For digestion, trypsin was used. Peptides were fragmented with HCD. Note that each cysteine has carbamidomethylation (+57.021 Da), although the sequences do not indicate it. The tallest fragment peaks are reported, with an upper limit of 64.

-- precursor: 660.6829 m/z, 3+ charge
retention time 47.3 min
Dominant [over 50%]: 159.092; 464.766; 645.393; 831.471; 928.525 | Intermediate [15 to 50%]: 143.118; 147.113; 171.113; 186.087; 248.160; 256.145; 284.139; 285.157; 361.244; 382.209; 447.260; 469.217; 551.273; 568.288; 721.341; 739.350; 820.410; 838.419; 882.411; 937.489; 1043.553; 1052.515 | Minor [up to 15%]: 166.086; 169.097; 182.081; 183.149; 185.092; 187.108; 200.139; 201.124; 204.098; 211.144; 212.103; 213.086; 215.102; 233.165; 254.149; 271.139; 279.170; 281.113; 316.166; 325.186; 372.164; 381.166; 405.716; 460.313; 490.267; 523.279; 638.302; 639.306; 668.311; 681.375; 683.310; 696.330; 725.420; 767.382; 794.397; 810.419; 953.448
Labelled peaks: y1 (147.113), y2 (248.160), y3 (361.244), y4 (460.313), y6 (645.393), y7 (831.471), y8 (928.525), y8^2+ (464.766), y9 (1043.553), b2 (171.113), b5 (551.273), b6 (638.302), b7 (739.350), b8 (838.419), b9 (937.489), b10 (1052.515), b7-H2O (721.341), b8-H2O (820.410), a2 (143.118), a5 (523.279), DP-CO internal (185.092), GQ internal (186.087), VD-CO internal (187.108), TV internal (201.124), DP internal (213.086), VD internal (215.102), PW-CO internal (256.145), PW internal (284.139), GQV internal (285.157), WGQ internal (372.164), WGH internal (381.166), PWGQ internal (469.217), PWGQV internal (568.288), PWGQVL internal (681.375), immonium W (159.092)
Possible sequences: {"VAWGHSTVVDPWGQVLTK": "99%"}
Molecular formula: C92H138N24O25
Monoisotopic mass: 1979.0265 Da
Mass error: +0.2 ppm
Cleavages seen: 13 of 17
Observed mass: 1979.027 Da